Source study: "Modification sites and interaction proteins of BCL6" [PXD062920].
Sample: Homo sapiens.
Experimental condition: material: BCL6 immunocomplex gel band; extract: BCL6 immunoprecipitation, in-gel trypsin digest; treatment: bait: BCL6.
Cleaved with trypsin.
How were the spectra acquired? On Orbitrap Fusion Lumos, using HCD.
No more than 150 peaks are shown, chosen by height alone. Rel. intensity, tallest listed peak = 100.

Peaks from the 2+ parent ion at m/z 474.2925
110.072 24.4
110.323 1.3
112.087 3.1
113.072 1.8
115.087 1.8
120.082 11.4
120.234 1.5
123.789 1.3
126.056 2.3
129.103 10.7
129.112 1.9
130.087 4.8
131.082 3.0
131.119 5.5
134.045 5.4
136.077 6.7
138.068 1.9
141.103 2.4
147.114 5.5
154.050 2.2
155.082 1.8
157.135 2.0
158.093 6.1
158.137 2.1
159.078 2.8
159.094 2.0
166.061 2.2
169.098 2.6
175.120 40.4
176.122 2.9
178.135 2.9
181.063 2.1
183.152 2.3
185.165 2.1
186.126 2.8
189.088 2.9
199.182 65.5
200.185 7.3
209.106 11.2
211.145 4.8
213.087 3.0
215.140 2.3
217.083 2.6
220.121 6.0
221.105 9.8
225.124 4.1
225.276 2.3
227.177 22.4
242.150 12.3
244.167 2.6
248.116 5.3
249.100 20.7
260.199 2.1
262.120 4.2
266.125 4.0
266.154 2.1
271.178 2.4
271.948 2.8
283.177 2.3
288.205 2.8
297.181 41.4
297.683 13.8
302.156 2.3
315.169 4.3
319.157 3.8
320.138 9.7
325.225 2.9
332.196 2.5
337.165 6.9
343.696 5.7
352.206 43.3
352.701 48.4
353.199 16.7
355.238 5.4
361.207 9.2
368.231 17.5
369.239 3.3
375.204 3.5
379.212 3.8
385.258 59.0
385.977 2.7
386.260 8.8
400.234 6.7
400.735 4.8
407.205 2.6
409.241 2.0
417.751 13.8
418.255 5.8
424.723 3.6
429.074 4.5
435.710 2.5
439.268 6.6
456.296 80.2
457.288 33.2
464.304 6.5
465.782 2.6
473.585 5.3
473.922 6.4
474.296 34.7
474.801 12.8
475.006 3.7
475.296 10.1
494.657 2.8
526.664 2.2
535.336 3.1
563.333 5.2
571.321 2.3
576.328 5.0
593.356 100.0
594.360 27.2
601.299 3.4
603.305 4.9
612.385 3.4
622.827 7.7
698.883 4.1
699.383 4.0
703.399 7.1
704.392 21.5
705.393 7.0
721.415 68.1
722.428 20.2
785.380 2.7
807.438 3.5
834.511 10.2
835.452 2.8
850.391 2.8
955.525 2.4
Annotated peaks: 175.120 (y1 +R) | 288.205 (y2 +L) | 385.258 (y3 +P) | 456.296 (y4 +A) | 593.356 (y5 +H) | 297.181 (y5²⁺) | 721.415 (y6 +Q) | 361.207 (y6²⁺) | 417.751 (y7²⁺ +L) | 227.177 (b2 +LL) | 355.238 (b3 +Q) | 563.333 (b5 +HA) | 158.093 (y1-NH3) | 271.178 (y2-NH3) | 368.231 (y3-NH3) | 439.268 (y4-NH3) | 576.328 (y5-NH3) | 704.392 (y6-NH3) | 352.701 (y6-NH3²⁺) | 409.241 (y7-NH3²⁺) | 199.182 (a2) | 535.336 (a5) | 465.782 (prec-NH3²⁺) | 474.296 (prec²⁺) | 141.103 (int AP-CO) | 169.098 (int AP) | 183.152 (int PL-CO) | 209.106 (int HA) | 211.145 (int PL) | 242.150 (int LQ) | 266.125 (int QH) | 337.165 (int QHA) | 379.212 (int LQH) | 110.072 (imm. H) | 112.087 (imm. R-NH3) | 176.122 (y1 iso1) | 200.185 (a2 iso1) | 297.683 (y5²⁺ iso1) | 353.199 (y6-NH3²⁺ iso1) | 386.260 (y3 iso1) | 418.255 (y7²⁺ iso1) | 474.801 (prec²⁺ iso1) | 594.360 (y5 iso1) | 705.393 (y6-NH3 iso1)
Shortlist:
#1 LLQHAPLR [99%]
Calculated monoisotopic mass: 946.5712 Da
Error: -0.8 ppm
Share of listed intensity explained: 66%
From protein: Testis-expressed protein 10 (TEX10, Q9NXF1)
Position in protein: 867-874
Cleavage: one end was not made by the enzyme
Stretches of unproven order: none